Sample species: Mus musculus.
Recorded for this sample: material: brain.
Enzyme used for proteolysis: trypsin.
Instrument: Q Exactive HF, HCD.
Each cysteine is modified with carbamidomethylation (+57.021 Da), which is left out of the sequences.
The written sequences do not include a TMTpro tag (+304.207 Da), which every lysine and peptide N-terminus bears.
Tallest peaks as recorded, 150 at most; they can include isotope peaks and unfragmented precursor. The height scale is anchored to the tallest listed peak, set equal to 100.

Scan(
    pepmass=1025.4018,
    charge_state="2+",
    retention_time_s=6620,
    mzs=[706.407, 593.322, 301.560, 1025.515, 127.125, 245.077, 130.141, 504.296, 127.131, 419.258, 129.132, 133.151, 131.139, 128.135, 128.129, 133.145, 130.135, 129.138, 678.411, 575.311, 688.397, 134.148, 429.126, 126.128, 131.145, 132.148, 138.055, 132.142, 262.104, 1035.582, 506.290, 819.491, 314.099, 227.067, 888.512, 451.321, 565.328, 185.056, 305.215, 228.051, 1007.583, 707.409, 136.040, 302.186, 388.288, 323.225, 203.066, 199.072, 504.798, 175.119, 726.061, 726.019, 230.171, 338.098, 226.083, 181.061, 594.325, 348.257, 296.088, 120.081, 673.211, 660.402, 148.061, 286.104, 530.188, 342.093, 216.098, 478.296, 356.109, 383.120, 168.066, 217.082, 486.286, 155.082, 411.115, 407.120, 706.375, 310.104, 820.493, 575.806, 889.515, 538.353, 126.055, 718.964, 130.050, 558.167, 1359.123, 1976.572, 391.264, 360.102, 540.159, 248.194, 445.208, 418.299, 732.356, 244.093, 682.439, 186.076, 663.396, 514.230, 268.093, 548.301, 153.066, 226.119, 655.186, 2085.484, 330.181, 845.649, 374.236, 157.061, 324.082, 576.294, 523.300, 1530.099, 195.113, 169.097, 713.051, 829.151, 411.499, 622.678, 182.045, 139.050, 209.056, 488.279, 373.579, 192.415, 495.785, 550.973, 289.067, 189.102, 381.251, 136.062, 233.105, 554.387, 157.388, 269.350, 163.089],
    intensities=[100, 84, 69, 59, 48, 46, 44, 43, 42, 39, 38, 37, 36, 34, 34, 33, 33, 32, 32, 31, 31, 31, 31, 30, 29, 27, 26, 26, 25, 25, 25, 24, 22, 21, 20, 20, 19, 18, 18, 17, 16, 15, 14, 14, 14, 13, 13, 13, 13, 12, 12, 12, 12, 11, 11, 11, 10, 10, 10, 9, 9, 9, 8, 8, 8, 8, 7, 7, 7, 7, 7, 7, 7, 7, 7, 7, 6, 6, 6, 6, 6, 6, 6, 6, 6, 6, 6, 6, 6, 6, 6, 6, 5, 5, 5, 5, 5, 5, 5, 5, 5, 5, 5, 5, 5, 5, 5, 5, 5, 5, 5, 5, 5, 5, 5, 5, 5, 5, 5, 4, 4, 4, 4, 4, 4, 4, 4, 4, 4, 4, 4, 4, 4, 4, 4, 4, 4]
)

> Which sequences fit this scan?
NSSLLS[Phospho]FDS[Phospho]EDENE
Certainty: 0.99

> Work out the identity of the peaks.
120.081 [immonium F], 126.128 [reporter], 127.125 [reporter], 127.131 [reporter], 128.129 [reporter], 128.135 [reporter], 129.132 [reporter], 129.138 [reporter], 130.050 [y1-H2O], 130.135 [reporter], 130.141 [reporter], 131.139 [reporter], 131.145 [reporter], 132.142 [reporter], 132.148 [reporter], 133.145 [reporter], 133.151 [reporter], 134.148 [reporter], 148.061 [y1], 244.093 [y2-H2O], 245.077 [y2-NH3], 262.104 [y2], 305.215 [tag ion], 391.264 [a1], 419.258 [b1], 478.296 [a2], 488.279 [b2-H2O], 506.290 [b2], 565.328 [a3], 575.311 [b3-H2O], 576.294 [b3-NH3], 593.322 [b3], 594.325 [b3 13C], 678.411 [a4], 688.397 [b4-H2O], 706.407 [b4], 707.409 [b4 13C], 819.491 [b5], 820.493 [b5 13C], 888.512 [b6-H3PO4], 889.515 [b6-H3PO4 13C], 1035.582 [b7-H3PO4]

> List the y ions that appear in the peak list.
y1 and y2.

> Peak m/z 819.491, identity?
The annotation at m/z 819.491 is b5, which stands for the first 5 residues (NSSLL), charge 1+.

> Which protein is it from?
Uncharacterized protein KIAA1143 homolog (Q8K039), residues 142 to 155; it is shared, with other genes numbering 1.

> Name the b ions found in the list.
b1, b2, b3, b4 and b5.